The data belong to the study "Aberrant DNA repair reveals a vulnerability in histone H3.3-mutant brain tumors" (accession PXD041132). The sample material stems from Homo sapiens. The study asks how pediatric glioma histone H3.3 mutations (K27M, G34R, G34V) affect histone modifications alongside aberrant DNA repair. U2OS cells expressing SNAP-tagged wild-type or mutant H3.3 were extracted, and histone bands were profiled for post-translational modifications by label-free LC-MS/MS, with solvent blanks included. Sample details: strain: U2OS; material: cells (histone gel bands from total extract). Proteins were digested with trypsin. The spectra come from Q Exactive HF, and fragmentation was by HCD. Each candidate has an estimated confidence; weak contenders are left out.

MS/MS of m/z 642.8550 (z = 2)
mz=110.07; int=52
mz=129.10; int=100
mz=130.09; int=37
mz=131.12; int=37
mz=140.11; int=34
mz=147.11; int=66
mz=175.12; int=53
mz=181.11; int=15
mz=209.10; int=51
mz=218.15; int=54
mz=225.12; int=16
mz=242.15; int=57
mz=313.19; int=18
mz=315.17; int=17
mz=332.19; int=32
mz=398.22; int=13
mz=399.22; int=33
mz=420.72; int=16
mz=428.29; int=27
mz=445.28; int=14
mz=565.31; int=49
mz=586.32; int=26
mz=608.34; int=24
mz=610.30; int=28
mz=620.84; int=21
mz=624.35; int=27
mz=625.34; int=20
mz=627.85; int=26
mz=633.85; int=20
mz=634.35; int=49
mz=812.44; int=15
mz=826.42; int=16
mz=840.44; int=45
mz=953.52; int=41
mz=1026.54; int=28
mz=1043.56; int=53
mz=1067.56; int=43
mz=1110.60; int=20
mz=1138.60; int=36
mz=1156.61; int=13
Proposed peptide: LQAQRNELNAK, 0.99
Formula: C53H93N19O18; Theoretical neutral mass: 1283.6946 Da; Error: +0.7 ppm; Bond coverage: 7 of 10; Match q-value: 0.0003; Observed mass: 1283.695 Da; Stretches of unproven order: Q4-E7
Fragment ions: y1-H2O 129.10, y1 147.11, b2 242.15, y2 218.15, y9 1043.56, parent-NH3++ 634.35, b7 840.44, b9 1067.56, b8 953.52, y1-NH3 130.09, b10 1138.60, y3 332.19, y9-NH3 1026.54, y10++ 586.32, parent-H2O++ 633.85, a10 1110.60, b3 313.19, y3-NH3 315.17, b7++ 420.72, b2-NH3 225.12, a7 812.44, y4 445.28